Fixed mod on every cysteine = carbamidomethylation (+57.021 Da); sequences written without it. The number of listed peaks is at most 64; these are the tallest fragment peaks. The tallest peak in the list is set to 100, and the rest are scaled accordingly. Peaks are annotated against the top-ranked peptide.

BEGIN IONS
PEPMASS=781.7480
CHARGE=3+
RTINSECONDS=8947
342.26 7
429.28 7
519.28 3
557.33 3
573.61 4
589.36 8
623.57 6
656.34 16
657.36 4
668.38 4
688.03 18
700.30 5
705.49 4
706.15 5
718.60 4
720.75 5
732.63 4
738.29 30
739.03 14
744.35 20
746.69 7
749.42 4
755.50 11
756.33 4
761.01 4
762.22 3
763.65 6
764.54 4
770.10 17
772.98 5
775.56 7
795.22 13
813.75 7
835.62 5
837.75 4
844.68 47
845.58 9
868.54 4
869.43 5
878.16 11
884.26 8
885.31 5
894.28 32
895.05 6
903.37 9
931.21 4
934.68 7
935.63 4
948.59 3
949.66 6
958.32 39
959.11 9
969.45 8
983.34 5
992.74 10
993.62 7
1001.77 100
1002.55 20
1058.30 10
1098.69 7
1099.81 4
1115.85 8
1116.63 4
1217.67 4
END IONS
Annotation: y5 = 589.36, y6 = 718.60, y7 = 775.56, y8 = 903.37, y11++ = 623.57, y12++ = 688.03, y14++ = 795.22, y15++ = 844.68, y16++ = 894.28, y17++ = 958.32, y18++ = 1001.77, y19++ = 1058.30, y20++ = 1115.85, y20+++ = 744.35, b3 = 342.26, b4 = 429.28, b5 = 557.33, b6 = 656.34, b7 = 755.50, b8 = 868.54, b9 = 969.45, b10 = 1098.69, b16++ = 878.16, b17++ = 934.68, b6 13C = 657.36, b7 13C = 756.33, b10 13C = 1099.81
Peptide matches:
* [Acetyl]-ADLSQVVLTEVDKQGEIDTLK	99%
Modifications: acetylation on the N-terminus; Precursor mass error: +0.2 ppm; Matched intensity: 62%; Bond coverage: 15 of 20; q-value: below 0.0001

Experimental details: Organism of origin: Magallana gigas. Recorded for this sample: material: gill mitochondria; extract: phosphoprotein-enriched mitochondrial proteins. The proteins were cleaved with trypsin. The peptide ions were fragmented by CID. Fragment masses are of low resolution, good to about 0.5 m/z.